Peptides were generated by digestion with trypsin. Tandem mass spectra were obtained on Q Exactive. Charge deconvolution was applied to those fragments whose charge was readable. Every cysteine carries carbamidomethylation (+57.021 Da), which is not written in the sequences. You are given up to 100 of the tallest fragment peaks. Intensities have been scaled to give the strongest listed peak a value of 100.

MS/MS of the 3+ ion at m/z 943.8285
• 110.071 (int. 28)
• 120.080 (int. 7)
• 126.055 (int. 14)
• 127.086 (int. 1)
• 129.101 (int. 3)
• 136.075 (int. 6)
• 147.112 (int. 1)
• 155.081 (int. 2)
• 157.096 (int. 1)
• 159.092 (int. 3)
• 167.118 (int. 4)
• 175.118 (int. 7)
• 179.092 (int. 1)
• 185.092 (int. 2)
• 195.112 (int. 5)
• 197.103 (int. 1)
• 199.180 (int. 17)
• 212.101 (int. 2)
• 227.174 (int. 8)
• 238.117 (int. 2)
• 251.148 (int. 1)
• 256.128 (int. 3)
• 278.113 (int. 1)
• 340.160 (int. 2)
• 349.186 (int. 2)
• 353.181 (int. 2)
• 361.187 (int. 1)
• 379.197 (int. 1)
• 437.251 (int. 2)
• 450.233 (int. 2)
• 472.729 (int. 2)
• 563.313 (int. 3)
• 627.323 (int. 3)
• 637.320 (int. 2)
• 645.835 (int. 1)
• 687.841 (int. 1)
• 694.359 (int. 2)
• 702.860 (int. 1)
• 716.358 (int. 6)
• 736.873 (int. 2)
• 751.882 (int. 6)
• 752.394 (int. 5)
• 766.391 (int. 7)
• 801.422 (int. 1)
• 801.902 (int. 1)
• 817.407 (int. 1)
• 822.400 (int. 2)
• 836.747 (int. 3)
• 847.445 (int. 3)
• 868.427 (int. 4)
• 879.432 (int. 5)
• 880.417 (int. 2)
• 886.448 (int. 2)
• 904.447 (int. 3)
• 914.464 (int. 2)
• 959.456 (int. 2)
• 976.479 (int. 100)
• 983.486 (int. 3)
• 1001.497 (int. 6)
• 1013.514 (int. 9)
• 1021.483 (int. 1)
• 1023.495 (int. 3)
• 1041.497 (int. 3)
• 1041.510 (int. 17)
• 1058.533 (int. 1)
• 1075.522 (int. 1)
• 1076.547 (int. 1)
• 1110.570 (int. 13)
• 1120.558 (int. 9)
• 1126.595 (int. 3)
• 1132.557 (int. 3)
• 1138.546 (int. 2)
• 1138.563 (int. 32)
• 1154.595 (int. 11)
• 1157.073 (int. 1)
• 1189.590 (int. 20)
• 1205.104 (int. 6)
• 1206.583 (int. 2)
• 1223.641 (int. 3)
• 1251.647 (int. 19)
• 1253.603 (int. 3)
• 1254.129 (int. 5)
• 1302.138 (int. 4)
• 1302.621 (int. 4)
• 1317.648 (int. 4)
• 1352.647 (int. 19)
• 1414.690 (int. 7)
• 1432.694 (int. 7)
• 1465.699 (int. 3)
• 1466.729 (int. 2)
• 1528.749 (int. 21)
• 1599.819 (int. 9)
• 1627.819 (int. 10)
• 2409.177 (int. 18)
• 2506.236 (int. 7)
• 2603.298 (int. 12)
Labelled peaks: 175.118 -> y1 +R | 437.251 -> y3 +YV | 637.320 -> y5 +AE | 822.400 -> y7 +GQ | 879.432 -> y8 +G | 976.479 -> y9 +P | 1132.557 -> y11 +GV | 1189.590 -> y12 +G | 1352.647 -> y13 +Y | 801.902 -> y15++ +HL | 2409.177 -> y23 | 1205.104 -> y23++ | 2506.236 -> y24 +P | 1253.603 -> y24++ | 2603.298 -> y25 +P | 1302.138 -> y25++ | 227.174 -> b2 +LI | 959.456 -> y9-NH3 | 1058.533 -> y10-NH3 | 199.180 -> a2 | 127.086 -> PG-CO internal | 129.101 -> GV-CO internal | 155.081 -> PG internal | 157.096 -> GV internal | 167.118 -> PP-CO internal | 185.092 -> PS internal | 195.112 -> PP internal | 212.101 -> PGG internal | 238.117 -> PSA-H2O internal | 251.148 -> HL internal | 256.128 -> PSA internal | 278.113 -> YGG internal | 340.160 -> PGGQ internal | 353.181 -> PPSA internal | 379.197 -> PPPS internal | 450.233 -> PPPSA internal | 563.313 -> PPPSAL internal | 110.071 -> immonium H | 120.080 -> immonium F | 136.075 -> immonium Y
ID: LIPPPSALFGFSHLYGGVPGGQAEYVR
How sure: 0.99
Alternatives: none close
Modifications: none
Precursor error: -0.5 ppm
Share of listed intensity explained: 52%
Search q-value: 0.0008
Neutral mass: 2828.464 Da
Order taken from the database: P5-S12, H13-L14, G17-V18, G21-Q22, A23-E24, Y25-V26